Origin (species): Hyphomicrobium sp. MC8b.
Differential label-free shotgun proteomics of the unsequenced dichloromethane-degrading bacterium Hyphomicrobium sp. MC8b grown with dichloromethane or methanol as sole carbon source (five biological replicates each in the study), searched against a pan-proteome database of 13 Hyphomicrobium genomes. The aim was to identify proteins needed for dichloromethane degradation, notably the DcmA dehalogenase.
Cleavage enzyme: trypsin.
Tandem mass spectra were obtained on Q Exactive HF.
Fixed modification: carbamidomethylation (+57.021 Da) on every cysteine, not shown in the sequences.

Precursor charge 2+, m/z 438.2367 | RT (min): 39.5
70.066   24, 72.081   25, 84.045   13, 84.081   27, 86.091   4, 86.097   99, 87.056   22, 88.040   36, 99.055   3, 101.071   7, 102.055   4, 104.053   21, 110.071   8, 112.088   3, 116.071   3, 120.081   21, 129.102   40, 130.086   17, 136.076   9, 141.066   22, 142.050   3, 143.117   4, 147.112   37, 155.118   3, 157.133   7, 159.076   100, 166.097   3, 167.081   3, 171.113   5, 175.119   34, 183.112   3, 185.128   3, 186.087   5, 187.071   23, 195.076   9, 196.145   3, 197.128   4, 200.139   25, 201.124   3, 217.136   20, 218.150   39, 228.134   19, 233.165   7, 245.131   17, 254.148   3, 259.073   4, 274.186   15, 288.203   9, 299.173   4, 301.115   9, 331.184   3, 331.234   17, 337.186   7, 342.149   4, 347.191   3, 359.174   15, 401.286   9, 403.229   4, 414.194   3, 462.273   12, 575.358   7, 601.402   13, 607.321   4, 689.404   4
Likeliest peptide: DANLMIAK
Posterior probability: 99%
Competing matches: -
PTMs: none; Molecular formula: C37H66N10O12S; Calculated mass: 874.4582 Da; Mass error: +0.7 ppm; Explained intensity: 67%; Bond coverage: 6 of 7; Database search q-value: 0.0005; Precursor neutral mass: 874.459 Da
Peak annotations: 147.11 [y1], 218.15 [y2], 331.23 [y3], 462.27 [y4], 575.36 [y5], 689.40 [y6], 187.07 [b2], 301.12 [b3], 414.19 [b4], 129.10 [y1-H2O], 130.09 [y1-NH3], 200.14 [y2-H2O], 201.12 [y2-NH3], 88.04 [a1], 159.08 [a2], 157.13 [IA-CO internal], 185.13 [IA internal], 186.09 [AN internal], 217.14 [LM-CO internal], 228.13 [NL internal], 245.13 [LM internal], 299.17 [ANL internal], 359.17 [NLM internal], 84.08 [imm. K-NH3], 86.10 [imm. L/I], 87.06 [imm. N], 104.05 [imm. M]